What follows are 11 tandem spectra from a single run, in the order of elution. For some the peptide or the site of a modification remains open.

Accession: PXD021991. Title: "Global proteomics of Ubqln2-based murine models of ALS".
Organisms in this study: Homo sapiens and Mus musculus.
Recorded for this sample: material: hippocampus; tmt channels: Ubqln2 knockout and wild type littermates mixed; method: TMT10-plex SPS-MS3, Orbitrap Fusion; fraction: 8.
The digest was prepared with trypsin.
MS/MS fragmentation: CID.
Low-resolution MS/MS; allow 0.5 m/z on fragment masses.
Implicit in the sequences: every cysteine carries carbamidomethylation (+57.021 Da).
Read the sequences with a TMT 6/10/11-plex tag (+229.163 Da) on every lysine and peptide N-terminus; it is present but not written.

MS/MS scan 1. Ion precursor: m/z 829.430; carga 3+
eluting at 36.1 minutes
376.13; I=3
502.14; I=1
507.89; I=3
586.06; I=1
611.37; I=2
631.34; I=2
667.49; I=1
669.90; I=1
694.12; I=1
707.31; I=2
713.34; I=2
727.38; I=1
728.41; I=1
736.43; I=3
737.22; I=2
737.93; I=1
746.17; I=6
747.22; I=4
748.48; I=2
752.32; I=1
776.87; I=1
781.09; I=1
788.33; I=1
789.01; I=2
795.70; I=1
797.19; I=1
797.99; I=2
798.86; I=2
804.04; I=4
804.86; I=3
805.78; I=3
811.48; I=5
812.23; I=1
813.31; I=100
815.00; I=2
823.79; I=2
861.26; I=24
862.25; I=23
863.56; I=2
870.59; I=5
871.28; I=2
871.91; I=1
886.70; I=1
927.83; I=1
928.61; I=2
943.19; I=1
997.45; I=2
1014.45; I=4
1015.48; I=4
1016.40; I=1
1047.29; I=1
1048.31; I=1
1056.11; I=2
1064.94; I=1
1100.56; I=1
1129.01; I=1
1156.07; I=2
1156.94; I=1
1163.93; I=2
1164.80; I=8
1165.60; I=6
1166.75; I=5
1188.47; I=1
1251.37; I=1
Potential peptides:
#1 GSQEDDPAASQRPPSNSGVK isolated at M+1, 99%
Ions assigned: 376.13 y_1, 507.89 y_8(2+), 631.34 b_4, 736.43 b_12(2+), 746.17 b_5, 813.31 y_14(2+), 861.26 b_6, 870.59 y_15(2+), 1014.45 y_8

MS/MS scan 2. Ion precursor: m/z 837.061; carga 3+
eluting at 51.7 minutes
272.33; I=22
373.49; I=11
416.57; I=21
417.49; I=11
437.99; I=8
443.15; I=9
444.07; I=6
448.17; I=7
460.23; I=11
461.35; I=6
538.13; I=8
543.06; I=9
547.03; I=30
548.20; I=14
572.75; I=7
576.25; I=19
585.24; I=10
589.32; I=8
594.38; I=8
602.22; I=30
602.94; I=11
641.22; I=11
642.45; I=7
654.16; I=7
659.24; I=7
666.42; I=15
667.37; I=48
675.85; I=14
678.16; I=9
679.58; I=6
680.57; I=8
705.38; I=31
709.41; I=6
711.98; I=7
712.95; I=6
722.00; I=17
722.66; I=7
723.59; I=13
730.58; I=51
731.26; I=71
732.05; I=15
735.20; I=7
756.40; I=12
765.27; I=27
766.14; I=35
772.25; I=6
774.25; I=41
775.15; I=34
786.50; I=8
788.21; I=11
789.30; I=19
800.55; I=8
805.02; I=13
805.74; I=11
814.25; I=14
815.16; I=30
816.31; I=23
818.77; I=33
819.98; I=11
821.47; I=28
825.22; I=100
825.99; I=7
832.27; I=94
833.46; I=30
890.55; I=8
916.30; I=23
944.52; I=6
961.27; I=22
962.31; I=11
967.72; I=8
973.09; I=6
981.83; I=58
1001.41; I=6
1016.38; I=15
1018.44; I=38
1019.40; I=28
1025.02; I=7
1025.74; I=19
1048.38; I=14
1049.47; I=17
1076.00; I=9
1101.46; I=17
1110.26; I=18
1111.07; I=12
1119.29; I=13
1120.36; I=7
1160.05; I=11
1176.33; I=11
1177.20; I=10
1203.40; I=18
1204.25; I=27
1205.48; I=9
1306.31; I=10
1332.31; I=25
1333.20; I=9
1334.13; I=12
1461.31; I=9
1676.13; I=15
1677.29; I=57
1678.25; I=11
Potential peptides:
#1 AFQEQGQGQEQSEPGMSSTPR isolated at M+1, 98%
Ions assigned: 443.15 y_4-17, 448.17 b_2, 460.23 y_4, 547.03 y_5, 576.25 b_3, 678.16 y_6, 705.38 b_4, 722.00 b_11-18(2+), 731.26 b_11(2+), 735.20 y_7, 765.27 b_12-18(2+), 774.25 b_12(2+), 814.25 y_8-18, 832.27 y_8, 890.55 b_6, 916.30 b_15(2+), 961.27 y_9, 962.31 y_9 iso1, 981.83 b_16(2+), 1001.41 b_7-17, 1018.44 b_7, 1019.40 b_7 iso1, 1025.02 b_17(2+), 1048.38 y_10, 1119.29 b_19(2+), 1176.33 y_11, 1177.20 y_11 iso1, 1203.40 b_9

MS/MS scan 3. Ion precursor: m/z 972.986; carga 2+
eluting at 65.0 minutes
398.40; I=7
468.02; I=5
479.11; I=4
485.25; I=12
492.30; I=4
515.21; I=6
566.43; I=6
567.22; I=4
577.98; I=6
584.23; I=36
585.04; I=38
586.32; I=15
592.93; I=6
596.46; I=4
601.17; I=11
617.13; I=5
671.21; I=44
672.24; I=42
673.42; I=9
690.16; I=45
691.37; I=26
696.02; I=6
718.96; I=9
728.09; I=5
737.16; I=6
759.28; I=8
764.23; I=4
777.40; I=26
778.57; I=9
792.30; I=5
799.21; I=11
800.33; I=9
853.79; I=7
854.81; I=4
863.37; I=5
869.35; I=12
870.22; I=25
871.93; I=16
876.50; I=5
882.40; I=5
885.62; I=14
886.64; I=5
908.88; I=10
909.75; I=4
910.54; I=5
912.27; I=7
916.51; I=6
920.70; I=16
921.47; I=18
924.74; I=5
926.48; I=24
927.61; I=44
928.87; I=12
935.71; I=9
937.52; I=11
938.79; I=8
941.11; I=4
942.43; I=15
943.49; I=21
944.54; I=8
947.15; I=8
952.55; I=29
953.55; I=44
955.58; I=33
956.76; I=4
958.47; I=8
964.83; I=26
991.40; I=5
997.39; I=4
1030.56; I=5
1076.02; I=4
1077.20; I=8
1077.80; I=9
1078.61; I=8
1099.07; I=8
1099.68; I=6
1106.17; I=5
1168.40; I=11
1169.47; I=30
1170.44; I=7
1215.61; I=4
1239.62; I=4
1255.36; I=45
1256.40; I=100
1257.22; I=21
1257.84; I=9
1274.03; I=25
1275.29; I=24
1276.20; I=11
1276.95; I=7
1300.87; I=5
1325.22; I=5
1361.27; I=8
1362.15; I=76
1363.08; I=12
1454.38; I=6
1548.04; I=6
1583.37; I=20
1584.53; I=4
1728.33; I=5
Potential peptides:
#1 PASVSPTTPTSPTEGEAS, 99%
Ions assigned: 485.25 b_3, 566.43 b_4-18, 584.23 b_4, 671.21 b_5, 690.16 y_7, 759.28 y_8-18, 777.40 y_8, 778.57 y_8 iso1, 869.35 b_7, 942.43 a_8, 952.55 b_8-18, 1168.40 b_10, 1255.36 b_11

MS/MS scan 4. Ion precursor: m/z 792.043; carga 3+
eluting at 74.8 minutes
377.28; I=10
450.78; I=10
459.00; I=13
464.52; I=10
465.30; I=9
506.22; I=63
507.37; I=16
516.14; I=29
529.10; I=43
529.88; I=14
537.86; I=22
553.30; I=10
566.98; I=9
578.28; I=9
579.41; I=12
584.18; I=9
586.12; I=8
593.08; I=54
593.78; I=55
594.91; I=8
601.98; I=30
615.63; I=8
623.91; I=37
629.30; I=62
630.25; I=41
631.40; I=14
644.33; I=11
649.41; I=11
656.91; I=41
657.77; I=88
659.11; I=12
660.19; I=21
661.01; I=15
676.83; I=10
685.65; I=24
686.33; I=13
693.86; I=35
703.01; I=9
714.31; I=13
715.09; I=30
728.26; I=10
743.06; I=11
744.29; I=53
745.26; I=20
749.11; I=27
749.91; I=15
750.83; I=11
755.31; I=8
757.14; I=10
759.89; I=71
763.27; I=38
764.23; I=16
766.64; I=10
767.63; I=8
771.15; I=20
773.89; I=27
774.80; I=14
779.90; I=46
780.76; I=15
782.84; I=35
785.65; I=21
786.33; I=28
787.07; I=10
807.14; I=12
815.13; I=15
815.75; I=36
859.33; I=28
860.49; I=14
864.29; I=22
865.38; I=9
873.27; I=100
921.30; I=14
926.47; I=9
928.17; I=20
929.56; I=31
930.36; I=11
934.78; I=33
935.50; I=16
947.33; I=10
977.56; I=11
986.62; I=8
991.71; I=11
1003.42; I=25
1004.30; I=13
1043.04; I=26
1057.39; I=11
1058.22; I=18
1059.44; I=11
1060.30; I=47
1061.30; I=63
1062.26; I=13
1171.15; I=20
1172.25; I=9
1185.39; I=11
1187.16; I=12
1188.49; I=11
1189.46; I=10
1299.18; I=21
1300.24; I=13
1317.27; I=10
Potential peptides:
#1 FEPGMHEQQGGSN[+0.9840]DIGGINR isolated at M+1, 90%
Ions assigned: 506.22 b_2, 507.37 b_2 iso1, 516.14 y_5, 529.10 b_7(2+), 629.30 y_6, 660.19 b_4, 685.65 b_10(2+), 714.31 b_11(2+) or y_14-18(2+), 744.29 y_7, 745.26 y_7 iso1, 815.75 b_13(2+), 859.33 y_8, 860.49 y_8 iso1, 873.27 b_14(2+), 929.56 b_15(2+), 934.78 y_18(2+), 986.62 b_17(2+), 1003.42 y_10, 1004.30 y_10 iso1, 1043.04 b_18(2+), 1057.39 b_7, 1060.30 y_11, 1185.39 b_8, 1188.49 y_12, 1189.46 y_12 iso1

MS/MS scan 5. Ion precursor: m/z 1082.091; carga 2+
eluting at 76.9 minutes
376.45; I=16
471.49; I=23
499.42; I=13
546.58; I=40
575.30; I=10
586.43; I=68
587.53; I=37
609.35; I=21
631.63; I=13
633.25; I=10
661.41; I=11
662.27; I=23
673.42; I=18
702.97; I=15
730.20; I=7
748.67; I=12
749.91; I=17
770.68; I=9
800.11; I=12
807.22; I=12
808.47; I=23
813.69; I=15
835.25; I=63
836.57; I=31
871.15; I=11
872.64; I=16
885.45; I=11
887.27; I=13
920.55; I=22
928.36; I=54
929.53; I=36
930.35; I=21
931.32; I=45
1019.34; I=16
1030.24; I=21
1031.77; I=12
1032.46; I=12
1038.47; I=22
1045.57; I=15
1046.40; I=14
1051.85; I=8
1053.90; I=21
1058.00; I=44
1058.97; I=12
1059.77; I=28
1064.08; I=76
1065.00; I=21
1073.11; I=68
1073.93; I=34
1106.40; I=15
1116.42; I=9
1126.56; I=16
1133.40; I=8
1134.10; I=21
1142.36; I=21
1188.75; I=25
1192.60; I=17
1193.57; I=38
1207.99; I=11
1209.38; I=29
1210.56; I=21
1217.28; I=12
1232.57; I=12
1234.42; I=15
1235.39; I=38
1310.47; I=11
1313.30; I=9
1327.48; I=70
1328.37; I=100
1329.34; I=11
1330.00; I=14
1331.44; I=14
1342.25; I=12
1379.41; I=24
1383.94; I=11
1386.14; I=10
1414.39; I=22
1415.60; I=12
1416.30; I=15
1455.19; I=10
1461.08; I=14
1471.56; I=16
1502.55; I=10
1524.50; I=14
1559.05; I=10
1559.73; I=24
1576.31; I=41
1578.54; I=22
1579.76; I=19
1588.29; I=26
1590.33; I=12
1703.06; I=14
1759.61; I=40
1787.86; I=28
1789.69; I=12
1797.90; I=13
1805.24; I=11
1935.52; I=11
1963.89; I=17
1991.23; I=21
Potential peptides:
#1 SGSLSSSPSNTPSASPLK isolated at M+1, 99%
Ions assigned: 586.43 y_3, 633.25 a_5, 661.41 b_5, 673.42 y_4, 730.20 b_6-18, 807.22 a_7, 835.25 b_7, 928.36 y_7, 929.53 y_7 iso1, 1019.34 b_9, 1116.42 b_10-17, 1133.40 b_10, 1234.42 b_11, 1327.48 y_11, 1331.44 b_12, 1471.56 b_14-18

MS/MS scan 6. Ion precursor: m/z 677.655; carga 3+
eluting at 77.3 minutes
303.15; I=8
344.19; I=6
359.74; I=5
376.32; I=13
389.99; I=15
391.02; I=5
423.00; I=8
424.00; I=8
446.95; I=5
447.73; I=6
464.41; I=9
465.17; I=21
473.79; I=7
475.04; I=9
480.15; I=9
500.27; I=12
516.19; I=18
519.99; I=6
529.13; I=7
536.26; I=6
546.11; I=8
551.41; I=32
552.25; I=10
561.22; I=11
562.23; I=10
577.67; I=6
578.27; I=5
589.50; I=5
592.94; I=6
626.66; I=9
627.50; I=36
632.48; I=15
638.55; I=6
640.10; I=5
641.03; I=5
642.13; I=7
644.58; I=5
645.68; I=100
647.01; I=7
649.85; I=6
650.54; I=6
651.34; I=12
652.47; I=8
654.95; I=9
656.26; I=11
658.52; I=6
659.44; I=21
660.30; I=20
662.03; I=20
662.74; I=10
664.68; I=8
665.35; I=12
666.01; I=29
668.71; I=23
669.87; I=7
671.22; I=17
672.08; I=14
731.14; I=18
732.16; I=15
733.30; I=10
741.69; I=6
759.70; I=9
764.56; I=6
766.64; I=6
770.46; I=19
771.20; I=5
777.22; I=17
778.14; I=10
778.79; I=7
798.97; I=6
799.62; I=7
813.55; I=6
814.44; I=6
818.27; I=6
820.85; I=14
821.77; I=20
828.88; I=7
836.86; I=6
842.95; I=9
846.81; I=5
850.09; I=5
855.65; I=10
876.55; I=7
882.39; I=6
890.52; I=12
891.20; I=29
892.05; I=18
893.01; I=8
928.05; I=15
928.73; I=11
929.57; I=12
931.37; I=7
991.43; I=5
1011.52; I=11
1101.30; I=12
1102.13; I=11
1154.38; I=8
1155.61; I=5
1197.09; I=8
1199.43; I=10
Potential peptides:
#1 TTEAVCFDVDNGTSAGR isolated at M+2, 98%
Ions assigned: 303.15 y_3 or a_1, 389.99 y_4, 391.02 y_4 iso1, 626.66 b_9(2+), 662.03 y_7, 731.14 b_5, 777.22 y_8, 778.14 y_8 iso1, 891.20 b_6, 892.05 b_6 iso1, 928.05 b_16(2+), 991.43 y_10

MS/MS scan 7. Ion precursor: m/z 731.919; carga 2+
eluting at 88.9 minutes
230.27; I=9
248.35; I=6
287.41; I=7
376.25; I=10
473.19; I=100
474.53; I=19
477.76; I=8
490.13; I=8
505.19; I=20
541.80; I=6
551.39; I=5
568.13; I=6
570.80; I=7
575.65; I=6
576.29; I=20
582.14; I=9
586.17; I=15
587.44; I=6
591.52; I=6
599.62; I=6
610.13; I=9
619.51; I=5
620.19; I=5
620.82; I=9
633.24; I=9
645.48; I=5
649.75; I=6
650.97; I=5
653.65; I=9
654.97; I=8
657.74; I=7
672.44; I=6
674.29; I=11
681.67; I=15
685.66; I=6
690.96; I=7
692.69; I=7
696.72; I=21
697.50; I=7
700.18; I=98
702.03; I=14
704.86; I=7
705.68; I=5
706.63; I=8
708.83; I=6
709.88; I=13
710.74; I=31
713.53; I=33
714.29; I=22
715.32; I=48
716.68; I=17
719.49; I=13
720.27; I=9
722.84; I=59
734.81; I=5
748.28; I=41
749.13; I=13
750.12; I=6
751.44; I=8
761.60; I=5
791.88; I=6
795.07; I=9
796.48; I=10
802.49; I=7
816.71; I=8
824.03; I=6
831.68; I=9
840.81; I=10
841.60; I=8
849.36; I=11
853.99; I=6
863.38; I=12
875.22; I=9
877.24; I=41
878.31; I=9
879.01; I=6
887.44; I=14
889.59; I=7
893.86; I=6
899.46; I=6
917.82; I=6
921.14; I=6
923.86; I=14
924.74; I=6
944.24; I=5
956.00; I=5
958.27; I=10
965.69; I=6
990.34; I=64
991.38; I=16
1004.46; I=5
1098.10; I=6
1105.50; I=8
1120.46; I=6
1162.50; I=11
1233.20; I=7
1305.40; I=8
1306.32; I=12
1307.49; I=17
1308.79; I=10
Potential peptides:
#1 AGFAGDQ[+0.9840]IPK, 98%
Ions assigned: 376.25 y_1, 473.19 y_2, 505.19 b_3, 576.29 b_4, 586.17 y_3, 633.24 b_5, 715.32 y_4, 722.84 parent-18(2+), 748.28 b_6, 749.13 b_6 iso1, 849.36 a_7, 877.24 b_7, 878.31 b_7 iso1, 887.44 y_6, 958.27 y_7, 990.34 b_8, 991.38 b_8 iso1, 1105.50 y_8, 1162.50 y_9

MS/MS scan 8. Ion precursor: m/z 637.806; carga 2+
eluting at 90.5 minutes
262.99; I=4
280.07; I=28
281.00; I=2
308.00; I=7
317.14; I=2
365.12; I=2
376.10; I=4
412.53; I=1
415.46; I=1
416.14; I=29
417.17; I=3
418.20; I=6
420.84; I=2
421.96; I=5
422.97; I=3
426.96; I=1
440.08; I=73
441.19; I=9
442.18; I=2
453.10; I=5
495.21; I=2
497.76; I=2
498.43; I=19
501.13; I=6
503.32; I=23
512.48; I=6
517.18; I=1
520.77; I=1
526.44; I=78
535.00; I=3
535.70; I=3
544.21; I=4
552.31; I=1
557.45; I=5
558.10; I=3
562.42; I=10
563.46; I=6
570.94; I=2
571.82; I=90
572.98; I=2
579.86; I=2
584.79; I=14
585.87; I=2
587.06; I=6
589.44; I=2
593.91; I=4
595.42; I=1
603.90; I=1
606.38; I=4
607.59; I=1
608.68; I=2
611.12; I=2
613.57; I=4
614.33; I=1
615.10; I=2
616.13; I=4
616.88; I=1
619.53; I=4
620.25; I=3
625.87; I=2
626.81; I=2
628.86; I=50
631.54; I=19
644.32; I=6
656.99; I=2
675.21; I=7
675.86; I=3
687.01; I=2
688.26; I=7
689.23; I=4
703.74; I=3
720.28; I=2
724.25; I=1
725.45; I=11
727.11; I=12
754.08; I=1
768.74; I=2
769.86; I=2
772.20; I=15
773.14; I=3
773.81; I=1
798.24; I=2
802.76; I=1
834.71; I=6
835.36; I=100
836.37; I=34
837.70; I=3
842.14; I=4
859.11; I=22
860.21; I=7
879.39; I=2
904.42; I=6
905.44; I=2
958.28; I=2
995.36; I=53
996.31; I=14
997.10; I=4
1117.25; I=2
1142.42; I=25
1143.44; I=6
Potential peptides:
#1 SVSQGFCFN, 99%
Ions assigned: 262.99 y_2-17, 280.07 y_2, 416.14 b_2, 417.17 b_2 iso1, 421.96 y_3-18, 440.08 y_3, 441.19 y_3 iso1, 503.32 b_3, 587.06 y_4, 628.86 parent-18(2+), 688.26 b_5, 772.20 y_6, 773.14 y_6 iso1, 835.36 b_6, 836.37 b_6 iso1, 842.14 y_7-17, 859.11 y_7, 860.21 y_7 iso1, 995.36 b_7, 996.31 b_7 iso1, 1142.42 b_8, 1143.44 b_8 iso1

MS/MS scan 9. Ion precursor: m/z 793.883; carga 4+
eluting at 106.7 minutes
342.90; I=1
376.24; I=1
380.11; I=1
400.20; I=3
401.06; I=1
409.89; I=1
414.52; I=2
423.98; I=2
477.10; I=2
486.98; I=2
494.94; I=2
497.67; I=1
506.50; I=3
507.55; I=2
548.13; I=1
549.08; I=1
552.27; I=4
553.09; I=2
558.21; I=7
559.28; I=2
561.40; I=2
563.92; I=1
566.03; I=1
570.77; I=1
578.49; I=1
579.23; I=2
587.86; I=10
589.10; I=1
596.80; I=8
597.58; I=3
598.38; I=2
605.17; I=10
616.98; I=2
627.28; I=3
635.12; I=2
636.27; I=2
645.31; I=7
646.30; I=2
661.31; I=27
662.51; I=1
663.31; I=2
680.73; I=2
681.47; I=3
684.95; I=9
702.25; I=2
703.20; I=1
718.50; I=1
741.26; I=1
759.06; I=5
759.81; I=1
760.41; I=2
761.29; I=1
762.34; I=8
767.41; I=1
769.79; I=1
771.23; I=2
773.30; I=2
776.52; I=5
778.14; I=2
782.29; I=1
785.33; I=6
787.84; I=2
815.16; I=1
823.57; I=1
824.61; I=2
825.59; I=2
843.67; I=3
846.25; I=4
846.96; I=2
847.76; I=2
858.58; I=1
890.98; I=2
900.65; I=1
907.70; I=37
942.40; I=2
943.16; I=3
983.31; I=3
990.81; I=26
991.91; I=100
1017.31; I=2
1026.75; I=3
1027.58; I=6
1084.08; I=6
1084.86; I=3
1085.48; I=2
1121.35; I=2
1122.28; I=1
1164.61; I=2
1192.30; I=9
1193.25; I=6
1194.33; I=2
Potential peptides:
#1 VASASGGSCDAPAPAPFNHRPGRPYCPF, 99%
Ions assigned: 400.20 b_2, 486.98 b_3, 558.21 b_4, 559.28 b_4 iso1, 596.80 b_11(2+), 605.17 y_15(3+), 627.28 b_5-18, 645.31 b_5, 646.30 b_5 iso1, 661.31 y_17(3+), 684.95 y_18(3+), 846.25 b_8, 990.81 y_17(2+), 1084.08 y_19(2+), 1121.35 b_10, 1122.28 b_10 iso1, 1192.30 b_11, 1193.25 b_11 iso1

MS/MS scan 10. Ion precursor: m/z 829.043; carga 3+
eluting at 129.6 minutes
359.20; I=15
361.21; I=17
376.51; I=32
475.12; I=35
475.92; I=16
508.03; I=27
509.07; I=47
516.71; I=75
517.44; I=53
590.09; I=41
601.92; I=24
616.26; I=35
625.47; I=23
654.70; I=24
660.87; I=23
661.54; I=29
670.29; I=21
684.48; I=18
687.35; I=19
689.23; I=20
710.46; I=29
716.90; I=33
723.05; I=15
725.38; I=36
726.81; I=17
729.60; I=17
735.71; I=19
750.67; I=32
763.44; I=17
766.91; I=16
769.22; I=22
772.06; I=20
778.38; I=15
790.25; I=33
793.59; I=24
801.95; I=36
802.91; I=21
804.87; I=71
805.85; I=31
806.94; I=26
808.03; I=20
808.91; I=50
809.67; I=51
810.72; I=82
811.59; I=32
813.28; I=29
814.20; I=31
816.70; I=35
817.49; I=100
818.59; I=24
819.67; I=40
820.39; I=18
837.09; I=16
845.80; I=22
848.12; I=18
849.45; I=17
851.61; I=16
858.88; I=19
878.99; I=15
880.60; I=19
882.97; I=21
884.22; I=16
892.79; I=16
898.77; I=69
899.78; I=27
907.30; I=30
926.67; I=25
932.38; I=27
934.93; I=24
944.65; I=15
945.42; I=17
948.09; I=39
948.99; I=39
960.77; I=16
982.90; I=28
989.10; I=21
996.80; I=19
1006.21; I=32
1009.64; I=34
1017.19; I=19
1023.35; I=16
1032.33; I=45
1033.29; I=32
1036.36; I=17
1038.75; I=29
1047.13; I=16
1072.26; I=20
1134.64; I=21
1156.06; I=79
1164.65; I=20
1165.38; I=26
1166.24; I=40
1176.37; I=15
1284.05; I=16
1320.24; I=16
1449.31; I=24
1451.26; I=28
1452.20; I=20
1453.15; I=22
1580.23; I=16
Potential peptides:
#1 TLNFNEEGDAEEAM[+15.9949]VDNWR, 90%
Ions assigned: 361.21 y_2, 475.12 y_3, 590.09 y_4, 616.26 b_9-18(2+), 625.47 b_9(2+), 660.87 b_10(2+), 687.35 b_4-18, 689.23 y_5, 725.38 b_11(2+), 769.22 y_13(2+), 790.25 b_12(2+), 898.77 b_14(2+), 907.30 y_7, 1006.21 b_16(2+), 1036.36 y_8, 1134.64 b_8, 1156.06 b_18(2+), 1165.38 y_9

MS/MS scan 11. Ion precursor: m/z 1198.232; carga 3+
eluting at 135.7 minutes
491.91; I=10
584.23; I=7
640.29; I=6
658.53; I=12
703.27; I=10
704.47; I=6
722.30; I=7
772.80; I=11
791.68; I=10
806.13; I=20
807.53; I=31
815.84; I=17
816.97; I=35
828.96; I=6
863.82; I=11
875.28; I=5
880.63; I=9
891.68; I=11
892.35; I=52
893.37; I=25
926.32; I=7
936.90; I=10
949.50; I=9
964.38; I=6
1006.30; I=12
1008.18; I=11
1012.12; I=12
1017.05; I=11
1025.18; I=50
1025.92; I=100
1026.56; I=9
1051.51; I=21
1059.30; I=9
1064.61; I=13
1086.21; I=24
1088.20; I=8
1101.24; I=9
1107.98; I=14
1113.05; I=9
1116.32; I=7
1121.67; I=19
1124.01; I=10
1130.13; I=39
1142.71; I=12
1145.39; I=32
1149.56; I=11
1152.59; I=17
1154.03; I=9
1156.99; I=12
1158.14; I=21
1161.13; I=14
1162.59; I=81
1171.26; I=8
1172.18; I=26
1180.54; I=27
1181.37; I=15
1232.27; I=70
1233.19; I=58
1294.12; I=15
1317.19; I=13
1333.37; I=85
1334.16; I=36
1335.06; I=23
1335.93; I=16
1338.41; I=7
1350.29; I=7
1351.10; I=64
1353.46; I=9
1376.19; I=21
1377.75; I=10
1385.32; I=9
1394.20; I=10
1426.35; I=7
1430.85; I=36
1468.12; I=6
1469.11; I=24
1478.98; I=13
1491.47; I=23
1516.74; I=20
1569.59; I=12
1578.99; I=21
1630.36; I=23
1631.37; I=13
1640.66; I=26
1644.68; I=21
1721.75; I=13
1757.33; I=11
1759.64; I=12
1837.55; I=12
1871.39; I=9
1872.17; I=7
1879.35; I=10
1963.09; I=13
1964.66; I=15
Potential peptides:
#1 MELTSTPSQESAGGDLQSPLTPESINGTDDER isolated at M+1, 70%
#2 MELTSTPSQESAGGDLQ[+0.9840]SPLTPESINGTDDER, 5%
#3 MELTSTPSQESAGGDLQSPLTPESIN[+0.9840]GTDDER, 5%
#4 MELTSTPSQ[+0.9840]ESAGGDLQSPLTPESINGTDDER, 5%
Either deamidation, or the instrument picked a heavier isotope.
Ions assigned (first sequence): 806.13 y_7, 815.84 y_15(2+), 875.28 b_6-17, 892.35 b_6, 893.37 b_6 iso1, 1006.30 y_9, 1025.18 b_18(2+), 1086.21 y_21(2+), 1130.13 y_22(2+) or b_20(2+), 1180.54 b_21(2+), 1232.27 y_11, 1233.19 y_11 iso1, 1333.37 y_12, 1351.10 y_26(2+), 1478.98 b_27(2+), 1491.47 b_12, 1630.36 y_15, 1631.37 y_15 iso1, 1644.68 b_30(2+)